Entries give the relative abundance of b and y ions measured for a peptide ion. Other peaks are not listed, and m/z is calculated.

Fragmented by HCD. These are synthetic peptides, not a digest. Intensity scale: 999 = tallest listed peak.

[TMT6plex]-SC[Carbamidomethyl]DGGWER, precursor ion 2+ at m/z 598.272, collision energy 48
175.12	999	y1
304.16	70	y2
317.20	180	b1
477.23	130	b2
490.24	20	y3
547.26	40	y4
592.26	430	b3
604.28	729	y5
649.28	200	b4
706.30	450	b5
719.31	50	y6
879.34	20	y7
892.38	30	b6

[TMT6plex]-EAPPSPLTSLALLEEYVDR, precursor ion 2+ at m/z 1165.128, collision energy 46
175.12	400	y1
290.15	40	y2
359.21	999	b1
389.21	40	y3
430.25	290	b2
527.30	100	b3
552.28	120	y4
681.32	80	y5
711.39	170	b5
810.36	30	y6
921.52	20	b7
923.45	30	y7
1036.53	40	y8
1107.57	40	y9
1220.65	20	y10
1307.68	30	y11
1408.73	20	y12
1618.87	10	y14

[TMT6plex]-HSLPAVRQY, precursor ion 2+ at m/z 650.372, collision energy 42
182.08	130	y1
310.14	40	y2
332.70	60	b4++
367.23	480	b1
368.22	130	b5++
454.26	709	b2
466.24	120	y3
495.81	160	b7++
559.84	40	b8++
565.31	70	y4
567.35	999	b3
664.40	90	b4
733.40	619	y6
735.44	509	b5
834.50	160	b6
846.48	210	y7
933.52	699	y8

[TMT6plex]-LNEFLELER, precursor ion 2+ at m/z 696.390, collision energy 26
175.12	989	y1
304.16	30	y2
343.25	380	b1
417.25	559	y3
457.30	120	b2
546.29	60	y4
586.34	340	b3
659.37	60	y5
733.41	210	b4
806.44	300	y6
846.49	340	b5
935.48	90	y7
975.53	999	b6
1049.53	480	y8
1088.62	250	b7
1217.66	769	b8

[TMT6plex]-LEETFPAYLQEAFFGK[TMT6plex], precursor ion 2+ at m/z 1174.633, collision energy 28
343.25	170	b1
376.28	140	y1
433.30	320	y2
472.30	210	b2
580.37	260	y3
601.34	280	b3
702.39	400	b4
727.43	200	y4
798.47	240	y5
849.46	999	b5
927.51	120	y6
946.51	30	b6
1017.55	160	b7
1055.57	150	y7
1168.66	190	y8
1180.61	180	b8
1293.69	130	b9
1331.72	130	y9
1421.75	50	b10
1499.81	689	y11
1550.79	80	b11
1621.83	50	b12
1646.88	90	y12
1747.93	60	y13
1768.90	40	b13
1915.97	30	b14

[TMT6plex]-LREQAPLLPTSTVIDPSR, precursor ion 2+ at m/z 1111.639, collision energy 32
175.12	70	y1
343.25	10	b1
359.20	999	y3
474.23	10	y4
499.36	20	b2
628.40	20	b3
756.46	20	b4
768.95	10	b12++
818.49	10	b13++
827.49	20	b5
932.54	50	b15++
1037.63	10	b7
1072.56	20	y10
1150.71	40	b8
1395.78	20	y13
1864.07	200	b15

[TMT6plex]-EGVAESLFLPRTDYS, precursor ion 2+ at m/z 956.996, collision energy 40
269.11	90	y2
359.21	829	b1
416.23	999	b2
515.30	869	b3
586.34	470	b4
641.29	40	y5
714.91	70	b11++
715.38	709	b5
738.34	420	y6
802.41	959	b6
822.94	450	b13++
851.43	120	y7
915.50	629	b7
998.49	100	y8
1062.57	450	b8
1111.58	90	y9
1175.65	110	b9
1198.61	220	y10
1327.65	70	y11
1398.69	110	y12
1497.76	20	y13
1554.78	80	y14

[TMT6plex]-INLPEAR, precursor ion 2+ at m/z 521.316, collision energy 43
175.12	539	y1
246.16	999	y2
343.25	240	b1
375.20	20	y3
457.30	739	b2
472.25	170	y4
570.38	500	b3
585.34	60	y5
667.43	20	b4
699.38	130	y6
796.48	150	b5